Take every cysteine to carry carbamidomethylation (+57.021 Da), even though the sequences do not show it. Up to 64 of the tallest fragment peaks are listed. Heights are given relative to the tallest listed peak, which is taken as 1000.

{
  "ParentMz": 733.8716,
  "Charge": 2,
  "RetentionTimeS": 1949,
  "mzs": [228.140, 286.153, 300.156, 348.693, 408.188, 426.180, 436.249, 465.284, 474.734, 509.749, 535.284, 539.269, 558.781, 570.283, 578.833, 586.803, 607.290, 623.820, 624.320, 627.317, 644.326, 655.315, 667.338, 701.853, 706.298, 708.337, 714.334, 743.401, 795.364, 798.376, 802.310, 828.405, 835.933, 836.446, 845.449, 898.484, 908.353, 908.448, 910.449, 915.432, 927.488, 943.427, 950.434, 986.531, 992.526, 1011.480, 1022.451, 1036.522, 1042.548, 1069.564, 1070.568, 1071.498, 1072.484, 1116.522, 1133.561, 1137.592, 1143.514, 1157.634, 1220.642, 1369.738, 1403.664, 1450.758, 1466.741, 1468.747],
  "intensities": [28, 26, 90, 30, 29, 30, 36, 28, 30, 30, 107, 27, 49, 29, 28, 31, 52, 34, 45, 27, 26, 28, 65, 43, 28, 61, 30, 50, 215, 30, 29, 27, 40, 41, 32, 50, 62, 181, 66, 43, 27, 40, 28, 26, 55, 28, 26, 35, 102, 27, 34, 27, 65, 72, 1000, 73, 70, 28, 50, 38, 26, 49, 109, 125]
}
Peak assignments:
607.290 → y5
708.337 → y6 +T
795.364 → y7 +S
908.448 → y8 +I
1036.522 → y9 +Q
1133.561 → y10 +P
623.820 → y11^2 +I
509.749 → y9-H2O^2
1069.564 → y10-CH4SO
1116.522 → y10-NH3
558.781 → y10-NH3^2
624.320 → y11^2 iso1
1070.568 → y10-CH4SO iso1
Best match: YGIPQISTGDM[+15.9949]LR
Match confidence: 99%
Alternatives: none in contention
Molecular formula: C63H103N17O21S
Calculated monoisotopic mass: 1465.7235 Da
Precursor mass error: +3.5 ppm
From protein: Adenylate kinase (adk, P69442)
Position in protein: 24-36
Taxon: Escherichia coli
Residues whose order the peaks leave open: Y1-G2, G9-R13

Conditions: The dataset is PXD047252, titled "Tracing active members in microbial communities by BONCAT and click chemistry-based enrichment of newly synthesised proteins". Species listed for the study: Saccharomyces cerevisiae and Escherichia coli str. K-12 substr. W3110. The proteins had been digested by trypsin. Measurements were performed with Bruker Daltonics timsTOF series as the instrument.